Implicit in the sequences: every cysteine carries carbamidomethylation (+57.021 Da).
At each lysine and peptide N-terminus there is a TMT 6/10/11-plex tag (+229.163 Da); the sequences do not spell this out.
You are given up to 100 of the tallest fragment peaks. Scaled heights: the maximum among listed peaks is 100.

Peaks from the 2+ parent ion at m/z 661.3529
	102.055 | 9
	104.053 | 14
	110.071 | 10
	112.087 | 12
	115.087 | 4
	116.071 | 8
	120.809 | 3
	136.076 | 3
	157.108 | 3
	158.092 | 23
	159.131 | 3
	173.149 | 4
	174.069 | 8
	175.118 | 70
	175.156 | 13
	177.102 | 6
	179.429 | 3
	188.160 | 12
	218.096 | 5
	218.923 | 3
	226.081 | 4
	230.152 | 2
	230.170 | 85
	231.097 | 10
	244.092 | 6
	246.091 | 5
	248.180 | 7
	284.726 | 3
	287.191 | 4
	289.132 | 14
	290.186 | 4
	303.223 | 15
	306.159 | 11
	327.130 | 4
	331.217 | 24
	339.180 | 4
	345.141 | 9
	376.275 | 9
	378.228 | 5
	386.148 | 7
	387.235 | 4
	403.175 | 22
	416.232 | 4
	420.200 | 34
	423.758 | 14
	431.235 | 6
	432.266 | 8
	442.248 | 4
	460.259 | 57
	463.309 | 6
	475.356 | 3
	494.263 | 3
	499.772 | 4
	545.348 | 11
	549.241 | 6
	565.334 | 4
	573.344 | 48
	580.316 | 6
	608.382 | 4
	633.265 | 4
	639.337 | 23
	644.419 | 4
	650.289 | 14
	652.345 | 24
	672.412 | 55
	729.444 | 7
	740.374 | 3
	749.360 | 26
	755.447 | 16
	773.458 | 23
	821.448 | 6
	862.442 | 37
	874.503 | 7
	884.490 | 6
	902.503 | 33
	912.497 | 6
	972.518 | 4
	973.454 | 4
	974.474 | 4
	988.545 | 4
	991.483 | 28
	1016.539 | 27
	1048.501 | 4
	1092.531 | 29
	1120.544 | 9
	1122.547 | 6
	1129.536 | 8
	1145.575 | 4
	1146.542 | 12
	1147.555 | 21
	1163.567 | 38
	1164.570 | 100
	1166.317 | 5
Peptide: TEIVTENMR, confident, 99%
Mods: only the fixed ones
Theoretical neutral mass: 1320.6910 Da
Error: +0.2 ppm
Matched intensity: 63%
Bond coverage: 8 of 8
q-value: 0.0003
Protein: WASH complex subunit 3 (CCDC53, A0A8V0YD47)
Protein positions: 249-257
Annotation: imm(E) 102.055 | imm(M) 104.053 | imm(R-NH3) 112.087 | y1-H2O 157.108 | y1-NH3 158.092 | y1 175.118 | internal NM-CO 218.096 | internal EN-H2O 226.081 | intact tag 230.170 | internal TE 231.097 | internal EN 244.092 | internal NM 246.091 | y2-NH3 289.132 | a1 303.223 | y2 306.159 | internal TEN-H2O 327.130 | b1 331.217 | internal TEN 345.141 | y3-NH3 403.175 | y3 420.200 | a2 432.266 | b2-H2O 442.248 | b2 460.259 | a3 545.348 | y4 549.241 | b3 573.344 | y5-NH3 633.265 | a4 644.419 | y5 650.289 | prec-H2O++ 652.345 | b4 672.412 | y6 749.360 | b5-H2O 755.447 | b5 773.458 | y7 862.442 | a6 874.503 | b6-H2O 884.490 | b6 902.503 | a7 988.545 | y8 991.483 | b7 1016.539

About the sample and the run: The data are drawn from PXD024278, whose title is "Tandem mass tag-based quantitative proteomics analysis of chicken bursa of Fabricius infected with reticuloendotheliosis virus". Sample species: Gallus gallus. Sample conditions: strain: specific-pathogen-free chicken; material: bursa of Fabricius; fraction: 8. The proteins were cleaved with trypsin. MS/MS on Q Exactive Plus, fragmentation by HCD.